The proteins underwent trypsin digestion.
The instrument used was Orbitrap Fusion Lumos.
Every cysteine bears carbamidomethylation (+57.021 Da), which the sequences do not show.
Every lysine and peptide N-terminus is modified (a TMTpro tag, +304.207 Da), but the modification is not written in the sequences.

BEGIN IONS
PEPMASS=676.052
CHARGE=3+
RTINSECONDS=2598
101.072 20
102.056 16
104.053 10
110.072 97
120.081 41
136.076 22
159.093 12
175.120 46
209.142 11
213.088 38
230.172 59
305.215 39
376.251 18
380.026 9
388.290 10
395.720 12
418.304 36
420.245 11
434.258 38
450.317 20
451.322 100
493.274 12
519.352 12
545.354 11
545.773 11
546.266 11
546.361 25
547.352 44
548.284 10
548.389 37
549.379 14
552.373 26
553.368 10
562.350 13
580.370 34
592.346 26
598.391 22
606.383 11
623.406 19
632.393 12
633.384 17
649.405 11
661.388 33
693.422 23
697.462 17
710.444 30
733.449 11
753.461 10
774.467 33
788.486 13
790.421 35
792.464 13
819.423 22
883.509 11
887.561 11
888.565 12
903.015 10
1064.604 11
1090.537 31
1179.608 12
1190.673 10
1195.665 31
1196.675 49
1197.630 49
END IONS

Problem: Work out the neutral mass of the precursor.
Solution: From (m/z − 1.00728) × 3 we get 2025.134 Da.

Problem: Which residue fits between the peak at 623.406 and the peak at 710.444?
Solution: The spacing of 87.038 matches serine (S), whose residue mass is 87.032.

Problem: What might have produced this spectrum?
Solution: ELENANDLLSATK
Match probability: 98%

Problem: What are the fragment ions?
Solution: 102.06 [E immonium], 305.22 [tag ion], 434.26 [b1], 451.32 [y1], 519.35 [a2], 552.37 [y2], 606.38 [y3-NH3], 623.41 [y3], 710.44 [y4], 1090.54 [b7]